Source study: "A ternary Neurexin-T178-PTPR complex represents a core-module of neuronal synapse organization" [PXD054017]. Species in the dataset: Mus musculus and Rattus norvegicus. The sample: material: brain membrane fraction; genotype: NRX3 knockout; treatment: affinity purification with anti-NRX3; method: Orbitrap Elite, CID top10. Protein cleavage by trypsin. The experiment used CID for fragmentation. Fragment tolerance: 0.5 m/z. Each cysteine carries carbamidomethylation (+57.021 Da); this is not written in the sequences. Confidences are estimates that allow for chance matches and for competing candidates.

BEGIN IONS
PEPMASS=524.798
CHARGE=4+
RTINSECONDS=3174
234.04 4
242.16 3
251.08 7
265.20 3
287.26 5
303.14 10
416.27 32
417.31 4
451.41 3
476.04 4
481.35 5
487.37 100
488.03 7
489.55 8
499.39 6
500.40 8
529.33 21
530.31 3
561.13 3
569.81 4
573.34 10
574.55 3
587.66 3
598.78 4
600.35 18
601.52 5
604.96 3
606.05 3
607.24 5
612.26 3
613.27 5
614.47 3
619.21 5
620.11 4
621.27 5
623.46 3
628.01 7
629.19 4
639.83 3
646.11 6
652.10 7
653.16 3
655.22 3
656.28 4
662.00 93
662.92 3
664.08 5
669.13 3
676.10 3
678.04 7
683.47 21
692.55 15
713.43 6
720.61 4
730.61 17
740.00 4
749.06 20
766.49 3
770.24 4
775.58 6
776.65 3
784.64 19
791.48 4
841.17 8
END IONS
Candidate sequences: {"AAVASVTPEKQATELALLQR": 0.99}
Modified residues: none; Elemental formula: C91H158N26O30; Explained intensity: 28%; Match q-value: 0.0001; Observed mass: 2095.163 Da; Order taken from the database: A1-V3, A4-E14, L15-A16, Q19-R20
Peak assignments:
416.27	y3
683.47	b14-H2O++
529.33	y4
749.06	y13++ or b15++
784.64	b16++
600.35	y5 or b7
692.55	b14++
303.14	y2
713.43	y6
417.31	y3 isotope
530.31	y4 isotope
242.16	b3